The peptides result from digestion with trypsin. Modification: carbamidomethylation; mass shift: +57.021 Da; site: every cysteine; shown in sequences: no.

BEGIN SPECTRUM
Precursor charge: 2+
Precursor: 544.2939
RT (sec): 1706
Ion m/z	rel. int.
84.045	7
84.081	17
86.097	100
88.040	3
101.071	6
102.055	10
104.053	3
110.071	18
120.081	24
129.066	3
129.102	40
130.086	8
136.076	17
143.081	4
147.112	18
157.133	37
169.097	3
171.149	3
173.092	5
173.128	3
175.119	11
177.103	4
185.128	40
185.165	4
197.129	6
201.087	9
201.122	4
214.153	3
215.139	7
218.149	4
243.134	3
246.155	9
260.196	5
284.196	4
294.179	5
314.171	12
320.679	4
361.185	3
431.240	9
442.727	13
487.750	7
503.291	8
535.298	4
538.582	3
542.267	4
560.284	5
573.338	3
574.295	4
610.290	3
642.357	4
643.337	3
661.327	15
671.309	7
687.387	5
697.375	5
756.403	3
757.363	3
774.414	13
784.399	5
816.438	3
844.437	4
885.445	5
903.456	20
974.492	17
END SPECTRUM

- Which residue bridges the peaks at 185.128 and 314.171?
  It works out to 129.043, which fits glutamate (E) (residue mass 129.043).

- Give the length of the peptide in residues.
  Residue count: 9.

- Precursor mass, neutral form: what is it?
  Evaluating 2 × (m/z − 1.00728) gives 1086.573 Da.

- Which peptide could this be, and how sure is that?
  IAELTEHFK
Assignment confidence: 99%

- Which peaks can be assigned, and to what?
  84.045 = E-18 immonium | 84.081 = K-17 immonium | 86.097 = L/I immonium | 102.055 = E immonium | 110.071 = H immonium | 120.081 = F immonium | 129.102 = y1-18 | 130.086 = y1-17 | 147.112 = y1 | 157.133 = a2 | 173.092 = int AE-28 | 185.128 = b2 | 197.129 = int LT-18 | 201.087 = int AE | 215.139 = int LT | 243.134 = int EL | 294.179 = y2 | 314.171 = b3 | 431.240 = y3 | 487.750 = y8(2+) | 542.267 = y4-18 | 560.284 = y4 | 661.327 = y5 | 756.403 = y6-18 | 774.414 = y6 | 885.445 = y7-18 | 903.456 = y7 | 974.492 = y8